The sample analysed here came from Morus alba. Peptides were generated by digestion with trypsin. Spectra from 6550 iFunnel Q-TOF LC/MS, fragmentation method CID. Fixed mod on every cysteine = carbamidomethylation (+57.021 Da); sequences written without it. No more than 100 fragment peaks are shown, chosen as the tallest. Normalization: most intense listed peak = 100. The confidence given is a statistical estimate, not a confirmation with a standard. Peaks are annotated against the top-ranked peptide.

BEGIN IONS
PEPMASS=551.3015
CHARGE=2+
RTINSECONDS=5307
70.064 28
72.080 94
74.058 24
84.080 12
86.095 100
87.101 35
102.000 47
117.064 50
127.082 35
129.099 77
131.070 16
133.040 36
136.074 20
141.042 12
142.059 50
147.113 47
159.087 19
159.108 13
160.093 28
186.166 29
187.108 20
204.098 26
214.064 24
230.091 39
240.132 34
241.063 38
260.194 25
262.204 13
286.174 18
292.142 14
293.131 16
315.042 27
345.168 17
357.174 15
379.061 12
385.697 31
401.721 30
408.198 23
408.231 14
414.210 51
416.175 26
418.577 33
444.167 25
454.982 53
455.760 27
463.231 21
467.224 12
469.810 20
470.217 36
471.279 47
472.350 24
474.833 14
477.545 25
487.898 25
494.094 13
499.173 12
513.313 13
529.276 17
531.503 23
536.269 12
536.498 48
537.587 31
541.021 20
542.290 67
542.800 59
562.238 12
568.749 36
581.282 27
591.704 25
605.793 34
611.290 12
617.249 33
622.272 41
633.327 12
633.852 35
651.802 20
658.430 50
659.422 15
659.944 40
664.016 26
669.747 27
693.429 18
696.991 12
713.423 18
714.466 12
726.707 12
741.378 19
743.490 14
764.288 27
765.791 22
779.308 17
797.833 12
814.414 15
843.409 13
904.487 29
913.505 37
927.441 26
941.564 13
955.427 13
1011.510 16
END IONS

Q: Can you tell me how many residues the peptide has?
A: It has 8 residues.

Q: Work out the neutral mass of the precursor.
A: M = (m/z − 1.00728) × 2 = 1100.588 Da.

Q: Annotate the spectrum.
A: 86.095 [imm. L/I] | 72.080 [imm. V] | 542.290 [p-H2O(2+)] | 658.430 [y(5)] | 147.113 [y(1)] | 471.279 [y(7)(2+)] | 70.064 [imm. P] | 416.175 [a(3)] | 444.167 [b(3)] | 260.194 [y(2)] | 472.350 [y(4)] | 941.564 [y(7)] | 84.080 [imm. K-NH3]

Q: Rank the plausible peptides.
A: CPWWLVIK
Estimated probability: 95%
Alternative assignments: none

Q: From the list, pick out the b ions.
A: b3.